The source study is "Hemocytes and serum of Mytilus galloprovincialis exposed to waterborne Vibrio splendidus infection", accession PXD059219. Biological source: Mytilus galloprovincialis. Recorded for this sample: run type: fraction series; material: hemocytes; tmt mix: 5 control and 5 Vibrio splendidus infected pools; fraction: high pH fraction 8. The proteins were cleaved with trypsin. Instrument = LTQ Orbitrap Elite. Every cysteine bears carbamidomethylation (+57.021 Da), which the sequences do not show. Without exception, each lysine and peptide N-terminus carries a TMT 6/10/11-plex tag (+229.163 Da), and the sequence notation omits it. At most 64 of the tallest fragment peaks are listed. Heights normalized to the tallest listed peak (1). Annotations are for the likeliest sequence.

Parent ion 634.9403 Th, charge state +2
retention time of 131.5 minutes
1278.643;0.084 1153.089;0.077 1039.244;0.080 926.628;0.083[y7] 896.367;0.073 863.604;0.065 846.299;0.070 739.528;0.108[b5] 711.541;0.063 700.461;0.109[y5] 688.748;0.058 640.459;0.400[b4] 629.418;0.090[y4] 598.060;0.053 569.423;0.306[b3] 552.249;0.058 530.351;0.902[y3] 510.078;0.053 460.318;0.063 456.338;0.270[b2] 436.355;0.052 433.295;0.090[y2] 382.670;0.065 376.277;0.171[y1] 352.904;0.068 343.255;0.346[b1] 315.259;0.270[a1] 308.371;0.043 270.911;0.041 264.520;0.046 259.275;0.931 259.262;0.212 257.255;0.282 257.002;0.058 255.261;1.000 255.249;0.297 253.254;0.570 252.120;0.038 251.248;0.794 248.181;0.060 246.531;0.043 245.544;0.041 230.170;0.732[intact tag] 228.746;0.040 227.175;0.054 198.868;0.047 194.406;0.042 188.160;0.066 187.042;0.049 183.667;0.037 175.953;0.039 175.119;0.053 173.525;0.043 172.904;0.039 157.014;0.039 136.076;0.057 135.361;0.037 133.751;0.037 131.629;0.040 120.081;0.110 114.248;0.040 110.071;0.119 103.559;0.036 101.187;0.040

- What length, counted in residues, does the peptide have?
  8 residues in total.

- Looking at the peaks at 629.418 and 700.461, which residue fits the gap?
  The separation is 71.043, consistent with alanine (A) at residue mass 71.037.

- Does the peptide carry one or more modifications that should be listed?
  No, nothing to report.

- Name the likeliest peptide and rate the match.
  IILAVPGK
P(correct): 0.99